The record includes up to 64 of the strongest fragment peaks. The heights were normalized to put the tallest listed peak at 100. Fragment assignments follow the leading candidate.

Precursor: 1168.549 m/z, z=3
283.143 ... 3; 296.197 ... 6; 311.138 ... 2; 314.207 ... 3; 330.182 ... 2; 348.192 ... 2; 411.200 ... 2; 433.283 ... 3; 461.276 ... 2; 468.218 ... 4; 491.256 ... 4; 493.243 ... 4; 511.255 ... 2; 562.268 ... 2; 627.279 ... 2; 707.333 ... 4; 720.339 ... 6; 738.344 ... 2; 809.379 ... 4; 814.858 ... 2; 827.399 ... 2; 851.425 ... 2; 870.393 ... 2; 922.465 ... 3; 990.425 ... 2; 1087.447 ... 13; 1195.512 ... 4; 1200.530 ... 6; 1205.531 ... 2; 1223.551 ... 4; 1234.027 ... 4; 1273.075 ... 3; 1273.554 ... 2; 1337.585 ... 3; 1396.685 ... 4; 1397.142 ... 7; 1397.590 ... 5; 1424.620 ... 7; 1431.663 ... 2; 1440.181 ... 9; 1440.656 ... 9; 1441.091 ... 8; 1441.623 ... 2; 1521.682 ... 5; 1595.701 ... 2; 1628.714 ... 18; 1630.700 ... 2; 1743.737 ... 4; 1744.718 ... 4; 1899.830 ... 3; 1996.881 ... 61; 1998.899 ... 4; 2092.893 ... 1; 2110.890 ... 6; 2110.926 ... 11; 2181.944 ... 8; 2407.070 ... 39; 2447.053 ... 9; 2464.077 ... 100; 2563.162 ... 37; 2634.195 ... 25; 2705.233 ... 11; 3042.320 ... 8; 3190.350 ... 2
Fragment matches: y(5) (491.256) | y(7) +SE (707.333) | y(8) +Y (870.393) | y(10) +GC(+57.02) (1087.447) | y(11) +L (1200.530) | y(12) +H (1337.585) | y(13) +S (1424.620) | y(15) +GF (1628.714) | y(15) 2+ (814.858) | y(16) +N(+0.98) (1743.737) | y(18) +GV (1899.830) | y(19) +P (1996.881) | y(20) +N (2110.926) | y(21) +A (2181.944) | y(23) +PQ (2407.070) | y(24) +G (2464.077) | y(25) +V (2563.162) | y(26) +A (2634.195) | y(27) +A (2705.233) | y(30) 2+ +YSS (1521.682) | b(3) +LSI (314.207) | b(4) +F (461.276) | y(19)-NH3 2+ (990.425) | y(20)-H2O (2092.893) | y(24)-NH3 (2447.053) | y(24)-H2O 2+ (1223.551) | y(25)-H2O 2+ (1273.075) | b(3)-H2O (296.197) | b(8)-H2O (851.425) | b(9)-H2O (922.465) | a(4) (433.283) | internal-GPQ (283.143) | internal-FY (311.138) | internal-SIF-H2O (330.182) | internal-SIF (348.192) | internal-PQAN (411.200) | internal-SIFY (511.255) | y(16) isotope (1744.718)
Candidate peptides:
1. LSIFYSSAAVGPQANPGVN(+0.98)GFSHLGC(+57.02)YSEGTTGR picked at isotope +1 [probable]
Chemical formula: C153H228N42O51S | Theoretical neutral mass: 3501.6259 Da | Precursor neutral mass: 3502.625 Da (M+1 peak)

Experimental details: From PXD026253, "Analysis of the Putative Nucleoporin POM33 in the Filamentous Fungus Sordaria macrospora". Derived from Sordaria macrospora. Proteins were digested with trypsin. Note that the instrument was Q Exactive HF. Processing: isotope clusters collapsed and converted to charge 1; other peaks left as measured.